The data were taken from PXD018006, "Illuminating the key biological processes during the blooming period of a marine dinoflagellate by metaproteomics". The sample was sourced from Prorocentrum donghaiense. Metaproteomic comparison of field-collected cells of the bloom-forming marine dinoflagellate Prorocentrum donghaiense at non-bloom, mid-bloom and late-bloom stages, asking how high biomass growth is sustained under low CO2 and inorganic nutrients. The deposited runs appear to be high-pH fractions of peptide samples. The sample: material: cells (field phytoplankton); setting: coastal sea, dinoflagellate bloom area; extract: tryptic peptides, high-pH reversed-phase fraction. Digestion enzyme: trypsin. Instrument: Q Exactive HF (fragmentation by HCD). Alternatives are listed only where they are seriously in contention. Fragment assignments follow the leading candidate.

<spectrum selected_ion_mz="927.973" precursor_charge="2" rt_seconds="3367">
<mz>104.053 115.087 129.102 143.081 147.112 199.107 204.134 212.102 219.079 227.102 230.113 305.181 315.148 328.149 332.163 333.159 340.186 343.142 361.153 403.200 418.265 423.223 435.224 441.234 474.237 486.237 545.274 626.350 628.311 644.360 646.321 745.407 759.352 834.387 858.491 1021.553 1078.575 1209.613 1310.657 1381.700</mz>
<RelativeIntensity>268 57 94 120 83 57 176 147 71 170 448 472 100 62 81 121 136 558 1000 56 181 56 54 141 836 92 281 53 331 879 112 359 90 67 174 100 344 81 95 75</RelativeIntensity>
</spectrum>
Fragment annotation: 147.112 [y1], 204.134 [y2], 305.181 [y3], 418.265 [y4], 644.360 [y6], 745.407 [y7], 858.491 [y8], 1021.553 [y9], 1078.575 [y10], 1209.613 [y11], 1310.657 [y12], 1381.700 [y13], 143.081 [b1], 230.113 [b2], 361.153 [b3], 474.237 [b4], 545.274 [b5], 646.321 [b6], 834.387 [b8], 129.102 [y1-H2O], 626.350 [y6-H2O], 212.102 [b2-H2O], 343.142 [b3-H2O], 628.311 [b6-H2O], 759.352 [b7-H2O], 115.087 [a1], 333.159 [a3], 199.107 [TP internal], 219.079 [SM internal], 227.102 [PE internal], 328.149 [TPE internal], 332.163 [SML internal], 340.186 [PEI internal], 403.200 [SMLA internal], 435.224 [GYIT internal], 441.234 [ITPE internal], 104.053 [imm(M)]
Match: [Carbamyl]-VSMLATMGYITPEITGK
Estimated probability: 0.45
Also possible: [Carbamyl]-VSMLATMGYITPELTGK [0.45]